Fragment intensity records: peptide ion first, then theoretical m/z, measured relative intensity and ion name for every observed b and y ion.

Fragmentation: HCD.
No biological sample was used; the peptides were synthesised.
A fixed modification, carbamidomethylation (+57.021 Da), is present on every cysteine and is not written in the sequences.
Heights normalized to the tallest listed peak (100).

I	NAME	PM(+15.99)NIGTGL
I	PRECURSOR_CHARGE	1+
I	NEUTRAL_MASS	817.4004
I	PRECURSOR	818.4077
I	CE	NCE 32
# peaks
	189.123;3 "y2"
	245.095;62 "b2"
	290.171;3 "y3"
	347.193;6 "y4"
	359.138;100 "b3"
	460.277;6 "y5"
	472.222;59 "b4"
	529.244;9 "b5"
	574.320;9 "y6"
	630.292;7 "b6"
	687.313;3 "b7"

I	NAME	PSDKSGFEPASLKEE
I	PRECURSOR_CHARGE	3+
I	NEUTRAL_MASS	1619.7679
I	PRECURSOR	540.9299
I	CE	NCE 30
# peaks
	148.060;12 "y1"
	185.092;5 "b2"
	277.103;3 "y2"
	300.119;5 "b3"
	360.172;7 "b7++"
	387.206;100 "y7++"
	405.198;19 "y3"
	424.693;30 "b8++"
	428.214;10 "b4"
	473.219;17 "b9++"
	508.738;8 "b10++"
	515.246;3 "b5"
	518.282;10 "y4"
	552.254;4 "b11++"
	572.267;3 "b6"
	605.314;32 "y5"
	608.796;3 "b12++"
	661.335;2 "y12++"
	672.843;1 "b13++"
	676.351;22 "y6"
	718.849;4 "y13++"
	719.336;15 "b7"
	737.365;4 "b14++"
	762.365;21 "y14++"
	773.404;65 "y7"
	848.378;37 "b8"
	902.447;2 "y8"
	1193.568;1 "y11"
	1216.584;2 "b12"

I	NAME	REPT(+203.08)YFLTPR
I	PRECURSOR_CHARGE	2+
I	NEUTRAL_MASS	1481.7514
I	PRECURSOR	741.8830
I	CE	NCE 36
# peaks
	175.119;70 "y1"
	272.172;71 "y2"
	286.151;100 "b2"
	373.219;16 "y3"
	486.303;14 "y4"
	633.372;16 "y5"
	796.435;19 "y6"
	997.463;8 "b6"
	1110.547;10 "b7"
	1197.615;95 "y8"
	1211.594;29 "b8"
	1308.647;10 "b9"
	1326.658;46 "y9"

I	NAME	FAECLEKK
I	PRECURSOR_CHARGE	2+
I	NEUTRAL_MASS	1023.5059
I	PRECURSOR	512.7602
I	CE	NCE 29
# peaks
	147.113;28 "y1"
	219.113;57 "b2"
	275.208;36 "y2"
	339.186;2 "y5++"
	348.155;10 "b3"
	403.707;20 "y6++"
	404.250;7 "y3"
	439.226;44 "y7++"
	508.186;5 "b4"
	517.334;11 "y4"
	621.270;5 "b5"
	677.365;40 "y5"
	750.313;7 "b6"
	806.408;100 "y6"
	877.445;60 "y7"

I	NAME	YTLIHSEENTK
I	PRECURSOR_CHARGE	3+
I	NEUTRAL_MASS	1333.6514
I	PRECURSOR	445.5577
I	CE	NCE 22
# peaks
	147.113;2 "y1"
	265.118;14 "b2"
	314.676;2 "b5++"
	422.693;25 "y7++"
	479.235;19 "y8++"
	491.246;2 "y4"
	535.777;83 "y9++"
	586.301;100 "y10++"
	620.289;2 "y5"
	707.321;9 "y6"
	844.380;5 "y7"
	957.464;1 "y8"

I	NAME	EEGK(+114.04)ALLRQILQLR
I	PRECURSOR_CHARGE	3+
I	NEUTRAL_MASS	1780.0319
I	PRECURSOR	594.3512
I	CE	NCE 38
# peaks
	175.119;10 "y1"
	259.092;3 "b2"
	288.203;2 "y2"
	416.262;5 "y3"
	463.798;12 "y7++"
	520.340;20 "y8++"
	529.346;14 "y4"
	576.882;33 "y9++"
	612.401;100 "y10++"
	642.430;5 "y5"
	733.470;13 "y11++"
	761.981;39 "y12++"
	770.488;7 "y6"
	826.502;5 "y13++"